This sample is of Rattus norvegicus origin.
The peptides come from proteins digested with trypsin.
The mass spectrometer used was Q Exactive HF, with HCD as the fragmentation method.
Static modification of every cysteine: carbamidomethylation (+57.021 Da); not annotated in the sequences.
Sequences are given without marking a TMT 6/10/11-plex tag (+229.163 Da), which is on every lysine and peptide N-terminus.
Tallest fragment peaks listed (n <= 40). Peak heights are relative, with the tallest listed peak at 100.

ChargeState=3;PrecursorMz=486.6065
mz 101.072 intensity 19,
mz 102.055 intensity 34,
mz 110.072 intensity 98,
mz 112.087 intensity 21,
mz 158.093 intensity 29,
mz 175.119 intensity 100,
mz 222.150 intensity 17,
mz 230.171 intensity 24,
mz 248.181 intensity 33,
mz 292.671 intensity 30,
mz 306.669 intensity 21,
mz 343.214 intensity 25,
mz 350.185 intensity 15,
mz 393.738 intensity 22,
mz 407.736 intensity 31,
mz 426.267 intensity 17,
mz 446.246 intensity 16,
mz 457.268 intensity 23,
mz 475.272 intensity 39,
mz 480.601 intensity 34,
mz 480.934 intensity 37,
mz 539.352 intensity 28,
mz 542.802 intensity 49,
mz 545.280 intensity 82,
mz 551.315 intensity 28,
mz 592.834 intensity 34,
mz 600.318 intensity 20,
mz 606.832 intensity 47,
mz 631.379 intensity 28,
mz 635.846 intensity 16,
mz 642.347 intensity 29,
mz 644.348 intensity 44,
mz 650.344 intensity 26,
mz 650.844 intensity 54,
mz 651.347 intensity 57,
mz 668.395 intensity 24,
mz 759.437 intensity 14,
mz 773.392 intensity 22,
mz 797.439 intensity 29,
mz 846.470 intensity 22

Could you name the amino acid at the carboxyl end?
Arginine (R).

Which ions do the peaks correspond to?
175.119 = y1 +R, 545.280 = y5, 644.348 = y6 +V, 773.392 = y7 +E, 222.150 = b2²⁺ +GR, 343.214 = b4²⁺ +LE, 407.736 = b5²⁺ +E, 457.268 = b6²⁺ +V, 542.802 = b8²⁺ +GN, 606.832 = b9²⁺ +Q, 642.347 = b10²⁺ +A, 158.093 = y1-NH3, 426.267 = b2-NH3, 539.352 = b3-NH3, 668.395 = b4-NH3, 797.439 = b5-NH3, 480.601 = p-H2O³⁺, 480.934 = p-NH3³⁺, 101.072 = immonium Q, 102.055 = immonium E, 112.087 = immonium R-NH3, 230.171 = cleaved tag

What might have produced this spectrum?
GRLEEVGNQAR (good, 90%)

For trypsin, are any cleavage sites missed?
1 missed: after R2.

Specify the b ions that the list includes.
b2, b4, b5, b6, b8, b9 and b10.

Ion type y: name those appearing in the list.
y1, y5, y6 and y7.